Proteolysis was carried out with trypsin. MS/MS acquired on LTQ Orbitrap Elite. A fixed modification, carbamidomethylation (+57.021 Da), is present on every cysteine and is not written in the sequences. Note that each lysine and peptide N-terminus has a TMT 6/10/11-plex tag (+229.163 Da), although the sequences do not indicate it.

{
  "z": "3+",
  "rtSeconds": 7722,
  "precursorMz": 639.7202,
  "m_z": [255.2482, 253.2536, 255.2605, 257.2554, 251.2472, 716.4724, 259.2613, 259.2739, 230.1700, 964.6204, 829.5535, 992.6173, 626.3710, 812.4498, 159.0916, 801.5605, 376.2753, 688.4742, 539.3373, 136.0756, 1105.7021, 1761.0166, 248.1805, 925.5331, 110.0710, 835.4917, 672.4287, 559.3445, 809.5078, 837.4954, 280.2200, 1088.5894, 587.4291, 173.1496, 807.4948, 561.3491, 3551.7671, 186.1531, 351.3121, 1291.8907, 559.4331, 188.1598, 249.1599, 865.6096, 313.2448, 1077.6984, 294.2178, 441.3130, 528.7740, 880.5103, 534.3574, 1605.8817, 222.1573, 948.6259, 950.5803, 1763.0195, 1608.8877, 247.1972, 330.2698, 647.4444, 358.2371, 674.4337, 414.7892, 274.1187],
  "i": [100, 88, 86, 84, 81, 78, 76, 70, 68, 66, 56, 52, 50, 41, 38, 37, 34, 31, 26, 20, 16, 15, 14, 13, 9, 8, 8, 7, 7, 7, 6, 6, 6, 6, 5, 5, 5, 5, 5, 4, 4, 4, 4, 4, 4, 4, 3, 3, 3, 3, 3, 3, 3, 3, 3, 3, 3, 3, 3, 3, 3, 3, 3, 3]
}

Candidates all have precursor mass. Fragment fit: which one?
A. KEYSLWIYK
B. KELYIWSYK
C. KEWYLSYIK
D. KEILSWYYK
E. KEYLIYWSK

Option B.

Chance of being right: 99%
Assigned peaks: Y immonium (136.08); W immonium (159.09); whole tag (230.17); b1 2+ (294.22); y1 (376.28); y2 (539.34); a1 (559.43); b1 (587.43); y3 (626.37); a2 (688.47); b2 (716.47); a3 (801.56); y4 (812.45); b3 (829.55); y5 (925.53); a4 (964.62); b4 (992.62); y6 (1088.59); b5 (1105.70)